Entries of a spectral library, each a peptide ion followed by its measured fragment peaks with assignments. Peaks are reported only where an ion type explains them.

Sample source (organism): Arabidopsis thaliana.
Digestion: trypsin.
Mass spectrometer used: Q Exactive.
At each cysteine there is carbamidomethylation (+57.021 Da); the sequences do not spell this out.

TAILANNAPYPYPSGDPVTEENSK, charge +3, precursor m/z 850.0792
> 477.24/3 "y4"
> 606.28/3 "y5"
> 617.26/3 "internal-PYPSGD"
> 621.29/5 "y12-H2O++"
> 630.29/28 "y12++"
> 670.30/2 "internal-PVTEEN"
> 681.36/2 "b7-NH3"
> 698.38/2 "b7"
> 707.32/11 "y6"
> 752.39/9 "b8-NH3"
> 769.42/17 "b8"
> 885.43/5 "y8-H2O"
> 890.40/3 "y16++"
> 903.45/52 "y8"
> 1012.52/5 "b10-NH3"
> 1018.48/3 "y9"
> 1029.53/15 "b10"
> 1075.49/17 "y10"
> 1162.52/18 "y11"
> 1241.57/9 "y12-H2O"
> 1259.58/100 "y12"
> 1422.64/12 "y13"
> 1519.69/26 "y14"
Confidence: 99%